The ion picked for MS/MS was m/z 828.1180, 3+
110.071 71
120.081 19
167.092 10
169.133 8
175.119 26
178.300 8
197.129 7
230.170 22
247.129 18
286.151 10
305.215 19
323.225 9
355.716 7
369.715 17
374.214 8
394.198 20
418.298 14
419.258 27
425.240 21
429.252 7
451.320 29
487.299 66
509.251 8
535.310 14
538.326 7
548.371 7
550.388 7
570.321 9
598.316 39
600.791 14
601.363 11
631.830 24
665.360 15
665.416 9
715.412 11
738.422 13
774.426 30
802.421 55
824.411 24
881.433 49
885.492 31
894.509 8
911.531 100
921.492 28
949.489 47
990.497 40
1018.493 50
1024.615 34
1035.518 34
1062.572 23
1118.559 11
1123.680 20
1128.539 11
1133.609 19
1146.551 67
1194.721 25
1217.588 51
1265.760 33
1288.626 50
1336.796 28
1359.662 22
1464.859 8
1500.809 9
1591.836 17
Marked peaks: nothing assigned
Ranking: no peptide assigned

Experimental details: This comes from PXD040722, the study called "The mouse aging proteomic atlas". The biological source of the sample is Mus musculus. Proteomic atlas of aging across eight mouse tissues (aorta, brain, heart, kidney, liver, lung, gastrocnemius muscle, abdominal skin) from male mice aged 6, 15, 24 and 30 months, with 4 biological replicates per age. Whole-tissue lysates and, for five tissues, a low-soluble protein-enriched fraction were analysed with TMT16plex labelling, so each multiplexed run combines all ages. Sample conditions: strain: C57BL/6J; genotype: wild type; mixed in run: ages 6, 15, 24 and 30 months. The digestion used trypsin. Measured on Orbitrap Fusion Lumos.